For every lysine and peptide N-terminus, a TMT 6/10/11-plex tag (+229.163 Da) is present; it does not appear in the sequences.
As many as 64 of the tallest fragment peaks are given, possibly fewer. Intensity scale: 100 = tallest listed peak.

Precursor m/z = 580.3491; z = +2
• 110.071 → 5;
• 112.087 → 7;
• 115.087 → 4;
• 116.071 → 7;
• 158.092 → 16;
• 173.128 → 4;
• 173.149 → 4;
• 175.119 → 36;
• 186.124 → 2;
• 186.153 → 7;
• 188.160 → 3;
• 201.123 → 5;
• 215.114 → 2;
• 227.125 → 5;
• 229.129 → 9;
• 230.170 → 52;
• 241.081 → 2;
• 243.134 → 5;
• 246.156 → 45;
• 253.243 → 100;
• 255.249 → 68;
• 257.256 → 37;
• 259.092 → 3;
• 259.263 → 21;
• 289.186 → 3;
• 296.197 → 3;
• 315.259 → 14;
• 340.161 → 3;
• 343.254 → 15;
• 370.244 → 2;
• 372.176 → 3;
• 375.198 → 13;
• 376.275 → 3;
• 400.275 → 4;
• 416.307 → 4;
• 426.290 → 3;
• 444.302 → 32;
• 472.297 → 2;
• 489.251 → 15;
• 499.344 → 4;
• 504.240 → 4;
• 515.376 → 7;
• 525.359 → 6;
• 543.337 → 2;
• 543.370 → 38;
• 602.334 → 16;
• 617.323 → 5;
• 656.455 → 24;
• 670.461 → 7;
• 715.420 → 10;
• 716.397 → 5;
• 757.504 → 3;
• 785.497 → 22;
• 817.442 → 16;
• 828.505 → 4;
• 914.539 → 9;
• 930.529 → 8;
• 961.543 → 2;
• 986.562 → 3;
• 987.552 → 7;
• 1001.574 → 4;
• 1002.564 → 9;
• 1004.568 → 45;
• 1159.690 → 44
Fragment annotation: 175.12 = y1 | 246.16 = y2 | 375.20 = y3 | 504.24 = y4 | 617.32 = y5 | 716.40 = y6 | 817.44 = y7 | 343.25 = b1 | 444.30 = b2 | 543.37 = b3 | 656.46 = b4 | 785.50 = b5 | 914.54 = b6 | 158.09 = y1-NH3 | 229.13 = y2-NH3 | 426.29 = b2-H2O | 525.36 = b3-H2O | 315.26 = a1 | 416.31 = a2 | 515.38 = a3 | 757.50 = a5 | 1159.69 = precursor | 372.18 = internal IEE | 112.09 = R-NH3 immonium | 230.17 = tag ion
Match: LTVIEEAR (prob. 0.99)
Modifications: only the fixed ones
Formula: C48[13C]4H91N12[15N]O16
Error: +2.2 ppm
Intensity explained: 49%
Cleavages seen: 7 of 7
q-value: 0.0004
Precursor neutral mass: 1158.684 Da

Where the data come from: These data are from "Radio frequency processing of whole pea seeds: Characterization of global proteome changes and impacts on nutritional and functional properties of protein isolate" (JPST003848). In terms of species, the sample is from Lathyrus oleraceus subsp. oleraceus. Conditions of this sample: material: seed protein isolate. Protease for the digest: trypsin. MS instrument: Q Exactive.